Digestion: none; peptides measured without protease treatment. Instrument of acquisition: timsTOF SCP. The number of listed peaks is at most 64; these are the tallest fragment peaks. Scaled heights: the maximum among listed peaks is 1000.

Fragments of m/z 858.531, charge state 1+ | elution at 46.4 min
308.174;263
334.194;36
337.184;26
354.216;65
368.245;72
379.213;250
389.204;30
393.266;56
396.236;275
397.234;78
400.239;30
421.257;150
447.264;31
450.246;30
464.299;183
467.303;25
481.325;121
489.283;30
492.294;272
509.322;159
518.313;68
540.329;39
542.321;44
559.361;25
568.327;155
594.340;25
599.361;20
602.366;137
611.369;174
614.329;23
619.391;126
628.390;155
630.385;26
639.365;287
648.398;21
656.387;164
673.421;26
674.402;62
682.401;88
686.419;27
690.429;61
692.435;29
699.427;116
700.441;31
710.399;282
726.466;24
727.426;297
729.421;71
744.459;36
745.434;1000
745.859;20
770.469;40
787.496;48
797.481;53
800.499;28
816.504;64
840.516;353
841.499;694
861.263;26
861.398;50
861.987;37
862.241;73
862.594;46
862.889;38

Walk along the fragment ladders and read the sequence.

The precursor ion (m/z 858.531, charge 1+) has a neutral mass of 857.524 Da.

y series, read from the C-terminus, beginning at water plus a proton (19.018):
y? 619.391: +600.373 = a stretch that the mass alone does not identify
y? 690.429: +71.038 = A
y? 787.496: +97.067 = P
Delta mass, final y ion to intact peptide (MH+): 71.03 = A

b series, N-terminal residue first, counted from a proton (1.007):
b? 396.236: +395.229 = a stretch that the mass alone does not identify
b? 509.322: +113.086 = L/I
b? 656.387: +147.065 = F
b? 727.426: +71.039 = A
From the final b ion to the whole peptide (MH+ minus water): 113.09 = L/I

b 396.236 plus y 619.391 differs from the neutral mass plus two protons by 156.09 = R

The matching sequence is APARLFAL, which has a calculated mass of 857.512 Da. The ladders do not distinguish L from I.

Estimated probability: 0.99
Matched peaks:
ion	m/z
p-NH3	841.499
p-H2O	840.516
b7	727.426
b6-NH3	639.365
b7-NH3	710.399
b4	396.236
b5-NH3	492.294
b4-NH3	379.213
b6	656.387
b5	509.322
a6	628.390
y5-NH3	602.366
y5	619.391
a5	481.325
a7	699.427
b4 M+1	397.234
a4	368.245
y6	690.429
y7	787.496
y7-NH3	770.469
a7 M+1	700.441